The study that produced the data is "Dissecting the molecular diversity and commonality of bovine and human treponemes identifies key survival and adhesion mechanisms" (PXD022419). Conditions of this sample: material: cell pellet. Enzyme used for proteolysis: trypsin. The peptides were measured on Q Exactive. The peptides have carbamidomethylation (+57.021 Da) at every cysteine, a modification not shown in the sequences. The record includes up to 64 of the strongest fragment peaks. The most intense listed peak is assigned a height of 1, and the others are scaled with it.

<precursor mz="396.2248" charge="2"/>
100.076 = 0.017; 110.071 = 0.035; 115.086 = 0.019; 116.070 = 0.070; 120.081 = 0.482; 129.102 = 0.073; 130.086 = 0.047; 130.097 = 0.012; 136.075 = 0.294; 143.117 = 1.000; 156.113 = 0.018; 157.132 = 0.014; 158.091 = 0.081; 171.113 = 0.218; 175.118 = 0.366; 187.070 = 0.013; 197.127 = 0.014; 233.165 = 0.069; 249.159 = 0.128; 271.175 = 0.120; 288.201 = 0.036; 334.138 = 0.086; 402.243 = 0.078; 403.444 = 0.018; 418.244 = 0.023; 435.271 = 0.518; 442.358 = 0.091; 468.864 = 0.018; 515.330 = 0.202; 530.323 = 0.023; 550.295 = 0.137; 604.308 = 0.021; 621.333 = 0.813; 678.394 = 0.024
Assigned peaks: [(120.081, "Imm-F"), (143.117, "a2"), (158.091, "y1-NH3"), (171.113, "b2"), (175.118, "y1"), (187.070, "int AD"), (271.175, "y2-NH3"), (288.201, "y2"), (334.138, "int ADF"), (418.244, "y3-NH3"), (435.271, "y3"), (550.295, "y4"), (604.308, "y5-NH3"), (621.333, "y5")]
Proposed peptides:
* AVADFIR, 99%
Mods: none
Formula: C36H58N10O10
Monoisotopic mass: 790.4337 Da
Share of listed intensity explained: 76%
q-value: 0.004
Observed mass: 790.435 Da
Stretches of unproven order: A1-V2